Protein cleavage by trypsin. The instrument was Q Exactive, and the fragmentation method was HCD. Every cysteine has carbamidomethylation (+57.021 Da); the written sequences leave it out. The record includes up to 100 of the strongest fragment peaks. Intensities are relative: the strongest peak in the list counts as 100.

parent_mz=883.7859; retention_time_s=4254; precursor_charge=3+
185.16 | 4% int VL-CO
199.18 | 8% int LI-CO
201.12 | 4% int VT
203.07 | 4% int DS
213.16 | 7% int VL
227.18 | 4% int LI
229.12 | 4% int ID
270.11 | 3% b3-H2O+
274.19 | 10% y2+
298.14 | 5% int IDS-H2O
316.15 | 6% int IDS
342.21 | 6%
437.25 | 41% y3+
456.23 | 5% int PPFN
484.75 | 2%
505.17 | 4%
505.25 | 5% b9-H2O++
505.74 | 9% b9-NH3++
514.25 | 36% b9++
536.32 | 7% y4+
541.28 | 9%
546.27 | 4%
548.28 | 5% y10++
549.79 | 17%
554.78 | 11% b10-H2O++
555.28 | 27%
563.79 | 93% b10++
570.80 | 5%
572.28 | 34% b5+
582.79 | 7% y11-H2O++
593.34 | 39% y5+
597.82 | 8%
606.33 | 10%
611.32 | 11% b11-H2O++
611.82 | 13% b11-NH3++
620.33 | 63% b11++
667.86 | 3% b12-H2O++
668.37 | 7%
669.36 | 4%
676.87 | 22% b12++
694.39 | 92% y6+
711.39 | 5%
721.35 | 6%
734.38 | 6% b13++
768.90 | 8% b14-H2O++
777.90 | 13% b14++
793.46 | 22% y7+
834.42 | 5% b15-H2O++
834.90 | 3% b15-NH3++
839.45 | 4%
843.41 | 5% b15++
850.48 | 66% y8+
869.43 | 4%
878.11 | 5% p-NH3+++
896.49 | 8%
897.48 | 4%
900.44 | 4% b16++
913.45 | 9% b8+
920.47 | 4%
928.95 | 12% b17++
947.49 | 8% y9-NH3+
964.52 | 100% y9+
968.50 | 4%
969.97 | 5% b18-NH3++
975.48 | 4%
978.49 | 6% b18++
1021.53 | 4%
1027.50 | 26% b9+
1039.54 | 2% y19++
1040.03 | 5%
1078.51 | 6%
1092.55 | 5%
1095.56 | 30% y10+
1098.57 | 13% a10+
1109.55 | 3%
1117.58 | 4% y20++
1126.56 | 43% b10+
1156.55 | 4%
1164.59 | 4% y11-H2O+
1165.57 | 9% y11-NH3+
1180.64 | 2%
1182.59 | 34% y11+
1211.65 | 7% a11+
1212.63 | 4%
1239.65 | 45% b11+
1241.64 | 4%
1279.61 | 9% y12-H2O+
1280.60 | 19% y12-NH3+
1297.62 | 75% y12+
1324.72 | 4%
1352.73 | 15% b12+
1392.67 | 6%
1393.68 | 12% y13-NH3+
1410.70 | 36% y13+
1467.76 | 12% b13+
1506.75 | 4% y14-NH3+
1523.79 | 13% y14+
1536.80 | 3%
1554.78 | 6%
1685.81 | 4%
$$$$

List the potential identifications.
  GTEQRPPFNVLIDSMNGVTGVYVR, confident, 99%